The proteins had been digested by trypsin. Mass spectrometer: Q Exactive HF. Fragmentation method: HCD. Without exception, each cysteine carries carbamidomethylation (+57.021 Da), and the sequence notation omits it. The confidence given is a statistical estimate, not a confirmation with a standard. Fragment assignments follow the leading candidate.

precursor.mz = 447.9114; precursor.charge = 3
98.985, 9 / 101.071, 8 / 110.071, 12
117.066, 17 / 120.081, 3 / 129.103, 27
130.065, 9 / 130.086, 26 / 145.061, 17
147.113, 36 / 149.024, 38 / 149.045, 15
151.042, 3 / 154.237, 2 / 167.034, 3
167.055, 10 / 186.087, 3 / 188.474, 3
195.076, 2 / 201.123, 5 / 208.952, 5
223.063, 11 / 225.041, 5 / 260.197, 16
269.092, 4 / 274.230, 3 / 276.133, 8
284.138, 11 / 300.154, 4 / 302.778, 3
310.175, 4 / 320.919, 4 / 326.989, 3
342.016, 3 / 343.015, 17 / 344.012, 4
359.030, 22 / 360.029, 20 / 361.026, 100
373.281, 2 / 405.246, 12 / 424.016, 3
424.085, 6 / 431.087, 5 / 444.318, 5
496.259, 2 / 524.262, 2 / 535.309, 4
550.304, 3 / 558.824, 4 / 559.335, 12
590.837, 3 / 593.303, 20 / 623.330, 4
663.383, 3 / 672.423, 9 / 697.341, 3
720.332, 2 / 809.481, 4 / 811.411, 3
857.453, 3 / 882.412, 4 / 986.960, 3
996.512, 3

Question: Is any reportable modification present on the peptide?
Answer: Yes, record oxidation on M4.

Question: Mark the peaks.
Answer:
mz,ion
147.113,y1
129.103,y1-H2O
130.086,y1-NH3
117.066,a2
145.061,b2
260.197,y2
405.246,y7^2+
110.071,H immonium
672.423,y6
101.071,Q immonium
444.318,y4
809.481,y7
535.309,y9^2+
300.154,internal-IDA
373.281,y3

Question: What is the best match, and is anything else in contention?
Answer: SGQM(+15.99)LHIDALIK
Estimated confidence: 99%

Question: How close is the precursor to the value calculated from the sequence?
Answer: +0.1 ppm, based on a calculated m/z of 447.9114.

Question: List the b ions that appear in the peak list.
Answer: b2.

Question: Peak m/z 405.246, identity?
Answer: The peak at m/z 405.246 comes from y7^2+, that is, the last 7 residues (HIDALIK), charge 2+.

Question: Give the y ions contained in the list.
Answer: y1, y2, y3, y4, y6, y7 and y9.